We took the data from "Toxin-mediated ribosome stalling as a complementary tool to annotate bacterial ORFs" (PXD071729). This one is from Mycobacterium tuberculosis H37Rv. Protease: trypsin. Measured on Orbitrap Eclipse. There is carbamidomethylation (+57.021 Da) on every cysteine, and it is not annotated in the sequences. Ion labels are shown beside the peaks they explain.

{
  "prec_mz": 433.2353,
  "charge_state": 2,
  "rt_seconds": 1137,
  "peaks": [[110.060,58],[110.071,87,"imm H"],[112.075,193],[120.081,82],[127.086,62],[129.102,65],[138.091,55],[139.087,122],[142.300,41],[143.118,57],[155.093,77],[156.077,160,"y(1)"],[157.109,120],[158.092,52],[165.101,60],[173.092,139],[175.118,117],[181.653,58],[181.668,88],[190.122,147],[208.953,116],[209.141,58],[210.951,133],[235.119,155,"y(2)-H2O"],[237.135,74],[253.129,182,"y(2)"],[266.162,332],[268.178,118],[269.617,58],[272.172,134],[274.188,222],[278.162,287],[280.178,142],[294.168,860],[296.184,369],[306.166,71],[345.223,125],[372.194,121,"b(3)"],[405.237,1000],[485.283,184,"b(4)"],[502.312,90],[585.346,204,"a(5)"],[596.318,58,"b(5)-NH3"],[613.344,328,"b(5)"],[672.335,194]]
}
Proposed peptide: RQSLQPH - 95%
Mods: none
Elemental formula: C36H60N14O11
Calculated monoisotopic mass: 864.4566 Da
Precursor mass error: -0.6 ppm
Explained intensity: 20%
Cleavages seen: 4 of 6
Source protein: Cyclopropane mycolic acid synthase MmaA2 (mmaA2, Q79FX6)
Location: 225-231
Neutral mass: 864.456 Da